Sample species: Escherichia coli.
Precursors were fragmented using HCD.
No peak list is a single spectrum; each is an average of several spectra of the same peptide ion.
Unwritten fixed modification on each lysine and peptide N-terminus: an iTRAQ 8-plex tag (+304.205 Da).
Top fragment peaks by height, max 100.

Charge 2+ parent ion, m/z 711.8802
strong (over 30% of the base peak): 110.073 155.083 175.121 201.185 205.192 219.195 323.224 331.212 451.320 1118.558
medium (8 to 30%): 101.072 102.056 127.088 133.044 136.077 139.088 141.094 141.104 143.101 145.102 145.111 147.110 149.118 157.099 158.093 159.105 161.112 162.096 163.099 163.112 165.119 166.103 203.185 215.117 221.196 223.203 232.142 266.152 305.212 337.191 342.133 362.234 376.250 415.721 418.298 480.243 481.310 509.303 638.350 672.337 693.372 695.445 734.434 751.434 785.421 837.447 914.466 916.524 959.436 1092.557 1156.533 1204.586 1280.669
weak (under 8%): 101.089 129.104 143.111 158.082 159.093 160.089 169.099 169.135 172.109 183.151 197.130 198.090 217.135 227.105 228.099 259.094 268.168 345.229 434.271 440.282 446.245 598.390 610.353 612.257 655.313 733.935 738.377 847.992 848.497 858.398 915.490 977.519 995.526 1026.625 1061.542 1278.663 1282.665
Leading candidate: GFELPEDVGR 0.99
Intensity explained: 23%
Bonds covered: 9 of 9
Order not shown by the fragments: none
Marked peaks:
| m/z | ion |
|---|---|
| 175.121 | y1 +R |
| 232.142 | y2 +G |
| 331.212 | y3 +V |
| 446.245 | y4 +D |
| 672.337 | y6 +PE |
| 785.421 | y7 +L |
| 914.466 | y8 +E |
| 1061.542 | y9 +F |
| 362.234 | b1 +G |
| 509.303 | b2 +F |
| 638.350 | b3 +E |
| 751.434 | b4 +L |
| 848.497 | b5 +P |
| 1092.557 | b7 +ED |
| 158.093 | y1-NH3 |
| 215.117 | y2-NH3 |
| 655.313 | y6-NH3 |
| 481.310 | a2 |
| 610.353 | a3 |
| 342.133 | int(PED) |
| 102.056 | immonium E |
| 305.212 | intact tag |